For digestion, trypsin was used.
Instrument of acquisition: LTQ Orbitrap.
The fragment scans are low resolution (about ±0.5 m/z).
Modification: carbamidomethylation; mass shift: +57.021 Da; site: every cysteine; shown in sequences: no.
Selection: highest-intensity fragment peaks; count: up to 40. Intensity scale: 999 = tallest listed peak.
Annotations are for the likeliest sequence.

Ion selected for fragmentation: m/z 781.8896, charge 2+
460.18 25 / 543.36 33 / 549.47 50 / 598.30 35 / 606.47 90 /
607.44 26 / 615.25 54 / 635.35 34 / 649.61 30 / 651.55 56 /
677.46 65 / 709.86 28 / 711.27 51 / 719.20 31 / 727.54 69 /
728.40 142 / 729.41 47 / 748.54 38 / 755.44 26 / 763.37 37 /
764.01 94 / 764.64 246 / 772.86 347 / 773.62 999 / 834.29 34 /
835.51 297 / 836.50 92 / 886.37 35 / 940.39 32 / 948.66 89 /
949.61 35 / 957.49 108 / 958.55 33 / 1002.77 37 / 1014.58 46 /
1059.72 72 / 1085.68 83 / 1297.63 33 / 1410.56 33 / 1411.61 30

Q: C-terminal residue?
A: The residue is lysine (K).

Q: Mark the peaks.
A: 549.47 (y4) | 606.47 (y5) | 677.46 (y6) | 748.54 (y7) | 835.51 (y8) | 948.66 (y9) | 1085.68 (y10) | 543.36 (y10(2+)) | 651.55 (y12(2+)) | 615.25 (b5) | 728.40 (b6) | 886.37 (b8) | 957.49 (b9) | 1014.58 (b10) | 1297.63 (b12) | 460.18 (b4-H2O) | 598.30 (b5-NH3) | 772.86 (precursor-H2O(2+)) | 607.44 (y5 iso1) | 729.41 (b6 iso1) | 836.50 (y8 iso1) | 949.61 (y9 iso1) | 958.55 (b9 iso1)

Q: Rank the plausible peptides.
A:
#1 CTTDHISAAGPWLK(+6.02), 99%

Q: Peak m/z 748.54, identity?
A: The ion observed at m/z 748.54 is y7. It represents the last 7 residues (AAGPWLK), charge 1+.